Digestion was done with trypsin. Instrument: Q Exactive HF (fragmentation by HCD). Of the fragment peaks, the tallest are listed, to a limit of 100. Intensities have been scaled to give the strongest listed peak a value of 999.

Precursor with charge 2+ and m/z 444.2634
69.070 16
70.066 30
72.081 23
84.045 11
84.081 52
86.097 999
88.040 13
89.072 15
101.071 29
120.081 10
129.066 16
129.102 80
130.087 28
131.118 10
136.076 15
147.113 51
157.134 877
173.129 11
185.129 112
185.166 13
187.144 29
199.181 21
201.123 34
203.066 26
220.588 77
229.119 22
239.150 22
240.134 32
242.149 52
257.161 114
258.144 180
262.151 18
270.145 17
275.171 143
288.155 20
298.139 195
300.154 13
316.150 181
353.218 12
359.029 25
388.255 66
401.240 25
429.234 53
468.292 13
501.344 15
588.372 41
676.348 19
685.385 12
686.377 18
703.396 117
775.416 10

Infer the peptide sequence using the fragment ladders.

The 2+ precursor ion, m/z 444.2634, has neutral mass 886.512 Da.

y ladder from the C-terminus, baseline water + proton = 19.018:
y1 147.113: +128.095 = K
y2 275.171: +128.058 = Q
y3 388.255: +113.084 = L/I
y4 501.344: +113.089 = L/I
y5 588.372: +87.028 = S
y6 703.396: +115.024 = D
Gap between the last y ion and the whole peptide (MH+): 184.12 = a gap, perhaps A + L/I

Beginning at a proton (1.007), read the b ions from the N-terminus:
b2 185.129: +184.122 = a gap, perhaps A + L/I
b3 300.154: +115.025 = D

Reading, N- to C-terminus: [gap 184.122]DSLLQK (unresolved stretches are given as masses). L stands for leucine or isoleucine, which have the same mass.

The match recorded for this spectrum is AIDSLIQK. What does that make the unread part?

Gap 184.122 -> AI (184.121)
Whole peptide: calculated 886.512 Da, measured 886.512.

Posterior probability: 99%
Fragment assignments: 147.113: y1, 275.171: y2, 388.255: y3, 501.344: y4, 588.372: y5, 703.396: y6, 185.129: b2, 300.154: b3, 129.102: y1-H2O, 130.087: y1-NH3, 257.161: y2-H2O, 258.144: y2-NH3, 685.385: y6-H2O, 686.377: y6-NH3, 157.134: a2, 173.129: internal SL-CO, 201.123: internal SL, 203.066: internal DS, 229.119: internal ID, 242.149: internal IQ, 298.139: internal IDS-H2O, 316.150: internal IDS, 429.234: internal IDSL, 84.045: Imm-Q-NH3, 84.081: Imm-K-NH3, 86.097: Imm-L/I, 88.040: Imm-D, 101.071: Imm-Q